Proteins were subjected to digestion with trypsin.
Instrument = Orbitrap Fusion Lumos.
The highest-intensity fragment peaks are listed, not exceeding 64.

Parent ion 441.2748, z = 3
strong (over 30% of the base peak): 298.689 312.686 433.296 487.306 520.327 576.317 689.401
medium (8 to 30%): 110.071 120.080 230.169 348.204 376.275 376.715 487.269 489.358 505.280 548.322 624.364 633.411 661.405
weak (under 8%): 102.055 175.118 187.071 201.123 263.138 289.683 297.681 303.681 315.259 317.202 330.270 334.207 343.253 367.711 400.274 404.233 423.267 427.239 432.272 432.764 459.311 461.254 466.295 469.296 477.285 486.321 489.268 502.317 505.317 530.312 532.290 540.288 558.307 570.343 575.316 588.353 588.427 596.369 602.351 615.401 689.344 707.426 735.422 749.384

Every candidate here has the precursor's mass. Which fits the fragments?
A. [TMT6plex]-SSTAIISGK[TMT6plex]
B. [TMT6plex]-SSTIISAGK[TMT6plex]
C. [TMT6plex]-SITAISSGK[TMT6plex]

A fits best. Matches (b and y ions) = 9 for A, 5 for B and 4 for C.

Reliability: firm, 99%
Annotation: 376.275 = y(1), 433.296 = y(2), 520.327 = y(3), 633.411 = y(4), 317.202 = b(1), 404.233 = b(2), 505.280 = b(3), 576.317 = b(4), 689.401 = b(5), 502.317 = y(3)-H2O, 615.401 = y(4)-H2O, 487.269 = b(3)-H2O, 558.307 = b(4)-H2O, 477.285 = a(3), 548.322 = a(4), 661.405 = p(2+), 201.123 = internal IS, 230.169 = intact tag